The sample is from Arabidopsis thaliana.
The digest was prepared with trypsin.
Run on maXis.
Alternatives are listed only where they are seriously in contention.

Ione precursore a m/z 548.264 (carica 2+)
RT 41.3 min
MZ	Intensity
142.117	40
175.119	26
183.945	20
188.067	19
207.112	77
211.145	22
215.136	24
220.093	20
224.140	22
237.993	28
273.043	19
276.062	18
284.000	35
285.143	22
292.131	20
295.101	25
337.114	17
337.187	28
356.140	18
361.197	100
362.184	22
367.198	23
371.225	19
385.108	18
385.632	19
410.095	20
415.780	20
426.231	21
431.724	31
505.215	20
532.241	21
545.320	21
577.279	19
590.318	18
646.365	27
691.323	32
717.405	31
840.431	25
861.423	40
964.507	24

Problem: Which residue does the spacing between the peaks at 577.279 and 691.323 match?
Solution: They sit 114.044 apart, and that matches asparagine (N) (residue mass 114.043).

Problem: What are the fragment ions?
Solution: y1 at 175.119 | a2 at 207.112 | b3 at 292.131 | y2 at 361.197 | y4 at 577.279 | y5 at 691.323 | y7 at 861.423

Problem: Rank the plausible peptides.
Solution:
#1 SFGLNTDWR (firm)

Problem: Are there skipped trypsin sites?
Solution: It has none.

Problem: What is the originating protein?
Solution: F14M2.10 protein (F14M2.10, Q9LQ30), residues 108 to 116 (other genes whose proteins hold it: 5).